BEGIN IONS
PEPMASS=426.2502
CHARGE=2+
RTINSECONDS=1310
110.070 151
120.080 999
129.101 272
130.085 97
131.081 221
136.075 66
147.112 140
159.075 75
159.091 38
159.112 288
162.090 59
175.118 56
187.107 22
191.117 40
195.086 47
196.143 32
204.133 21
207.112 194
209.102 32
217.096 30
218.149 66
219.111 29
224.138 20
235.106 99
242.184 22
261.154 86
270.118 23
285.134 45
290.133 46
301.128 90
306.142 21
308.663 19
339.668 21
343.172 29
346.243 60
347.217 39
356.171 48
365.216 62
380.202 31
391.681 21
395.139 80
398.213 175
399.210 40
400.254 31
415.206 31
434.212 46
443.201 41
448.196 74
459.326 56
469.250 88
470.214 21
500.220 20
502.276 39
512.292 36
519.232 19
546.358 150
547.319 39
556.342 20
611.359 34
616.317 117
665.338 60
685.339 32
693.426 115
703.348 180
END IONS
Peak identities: 147.11: y1 +K, 218.15: y2 +A, 346.24: y3 +K, 459.33: y4 +I, 546.36: y5 +S, 693.43: y6 +F, 347.22: y6 2+, 159.08: b2 +SA, 306.14: b3 +F, 129.10: y1-H2O, 130.09: y1-NH3, 131.08: a2, 400.25: internal SIKA, 120.08: imm(F)
Candidates, best first:
  SAFSIKAK - 99%
Precursor mass error: -6.3 ppm
Matched intensity: 44%
Backbone bonds with an ion: 6 of 7
Protein match: Large ribosomal subunit protein uL4 (rplD, A5FMY0)
Protein's organism: Flavobacterium johnsoniae
Stretches of unproven order: S1-A2
Probable co-eluting peptide: FSFAHGGK/2 at m/z 425.71, with 204.13: y2, 235.11: b2, 261.15: y3, 398.21: y4, 469.25: y5, 616.32: y6, 703.35: y7

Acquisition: Organism: Flavobacterium johnsoniae UW101. Experimental condition: strain: UW101; material: soluble fraction; extract: SDS-PAGE gel bands, trypsin digest. Cleavage enzyme: trypsin. The instrument in this experiment was Orbitrap Fusion Lumos.